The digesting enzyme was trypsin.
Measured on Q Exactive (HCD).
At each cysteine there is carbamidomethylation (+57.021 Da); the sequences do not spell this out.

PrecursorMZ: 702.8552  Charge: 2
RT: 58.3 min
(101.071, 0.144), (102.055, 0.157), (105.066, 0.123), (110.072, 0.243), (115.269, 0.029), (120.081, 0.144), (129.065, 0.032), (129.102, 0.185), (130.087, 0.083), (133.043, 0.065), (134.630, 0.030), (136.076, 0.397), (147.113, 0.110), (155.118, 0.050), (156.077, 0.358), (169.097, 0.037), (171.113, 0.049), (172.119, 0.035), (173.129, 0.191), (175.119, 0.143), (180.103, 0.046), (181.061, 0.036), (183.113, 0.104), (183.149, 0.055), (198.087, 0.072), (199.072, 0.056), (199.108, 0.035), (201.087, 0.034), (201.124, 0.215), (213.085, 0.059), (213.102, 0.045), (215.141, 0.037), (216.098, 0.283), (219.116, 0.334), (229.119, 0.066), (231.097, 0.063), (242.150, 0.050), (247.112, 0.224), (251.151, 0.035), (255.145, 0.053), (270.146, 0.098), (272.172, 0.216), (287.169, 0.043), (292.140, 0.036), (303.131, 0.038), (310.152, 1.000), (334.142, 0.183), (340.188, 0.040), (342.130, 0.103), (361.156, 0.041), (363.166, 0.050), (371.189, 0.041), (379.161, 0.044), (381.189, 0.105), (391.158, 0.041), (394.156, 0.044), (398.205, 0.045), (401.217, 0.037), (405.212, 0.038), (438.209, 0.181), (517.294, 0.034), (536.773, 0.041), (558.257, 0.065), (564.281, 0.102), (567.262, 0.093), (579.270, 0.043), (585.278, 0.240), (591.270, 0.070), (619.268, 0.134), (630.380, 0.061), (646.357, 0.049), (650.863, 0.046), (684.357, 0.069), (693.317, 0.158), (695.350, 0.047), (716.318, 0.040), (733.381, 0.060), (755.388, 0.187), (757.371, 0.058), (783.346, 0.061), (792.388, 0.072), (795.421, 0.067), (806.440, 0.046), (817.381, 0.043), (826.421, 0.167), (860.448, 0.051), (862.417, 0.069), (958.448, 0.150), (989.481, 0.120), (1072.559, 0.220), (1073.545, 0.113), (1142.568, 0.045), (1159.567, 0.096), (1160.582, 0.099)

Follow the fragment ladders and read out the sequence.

With a charge of 2+, the precursor at m/z 702.8552 amounts to 1403.696 Da as a neutral molecule.

y series, C-terminal residue first, counted from water plus a proton (19.018):
y1 156.077: +137.059 = H
y2 213.102: +57.025 = G
y3 310.152: +97.050 = P
y4 381.189: +71.037 = A
y5 438.209: +57.020 = G
y6 585.278: +147.069 = F
y7 684.357: +99.079 = V
y8 755.388: +71.031 = A
y9 826.421: +71.033 = A
y10 989.481: +163.060 = Y
Step from the last y ion to MH+: 415.22 = a gap of unknown composition

From the N-terminus, the b series, with one proton (1.007) as its origin:
b2 201.124: +200.117 = a gap, perhaps L/I + S, or T + V
b ion 579.270: +378.146 = a gap of unknown composition

The complement of y 989.481 lies 215.11 from b 201.124: a gap, perhaps N + T, or Q + S

From these steps alone: {200.117}{215.11}YAAVFGAPGH.

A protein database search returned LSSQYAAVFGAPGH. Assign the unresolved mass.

The gap of 200.117 is LS, calculated 200.116.
The gap of 215.11 is SQ, calculated 215.091.
Peptide mass: 1403.683 Da (calculated).

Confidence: almost certain, 99%
Assignments: 101.07 is imm(Q); 110.07 is imm(H); 120.08 is imm(F); 136.08 is imm(Y); 156.08 is y1; 173.13 is a2; 183.11 is b2-H2O; 201.12 is b2; 213.10 is y2; 242.15 is AAV internal; 270.15 is b3-H2O; 292.14 is y3-H2O; 303.13 is SSQ internal; 310.15 is y3; 363.17 is QYA internal; 379.16 is SQY internal; 381.19 is y4; 398.21 is b4-H2O; 405.21 is YAAV internal; 438.21 is y5; 579.27 is b5; 585.28 is y6; 684.36 is y7; 755.39 is y8; 826.42 is y9; 989.48 is y10